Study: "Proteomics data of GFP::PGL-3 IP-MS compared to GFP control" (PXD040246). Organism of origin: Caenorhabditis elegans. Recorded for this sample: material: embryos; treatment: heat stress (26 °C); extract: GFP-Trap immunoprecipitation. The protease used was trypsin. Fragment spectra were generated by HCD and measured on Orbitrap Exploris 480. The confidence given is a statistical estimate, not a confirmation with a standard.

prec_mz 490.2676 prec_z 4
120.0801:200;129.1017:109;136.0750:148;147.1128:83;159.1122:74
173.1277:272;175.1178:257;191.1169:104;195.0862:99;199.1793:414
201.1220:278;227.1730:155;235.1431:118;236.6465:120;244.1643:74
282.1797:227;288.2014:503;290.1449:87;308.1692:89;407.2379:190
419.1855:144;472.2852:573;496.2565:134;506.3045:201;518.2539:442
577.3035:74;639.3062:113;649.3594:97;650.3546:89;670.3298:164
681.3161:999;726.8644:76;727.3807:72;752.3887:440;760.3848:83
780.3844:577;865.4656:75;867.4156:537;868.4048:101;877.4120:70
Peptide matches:
1) HGIVVIGEHVDKSDPSLR	confident
PTMs: none | Formula: C85H140N26O27 | Precursor mass error: +1.6 ppm | Cleavages seen: 9 of 17 | Source protein: DUF1308 domain-containing protein (CELE_F33G12.3, Q19987)
Peak assignments:
ion	m/z
y1	175.1178
b2	195.0862
y4^2	236.6465
y2	288.2014
b3	308.1692
b4	407.2379
y4	472.2852
b14^3	496.2565
b5	506.3045
y10^2	577.3035
y12^2	670.3298
y13^2	726.8644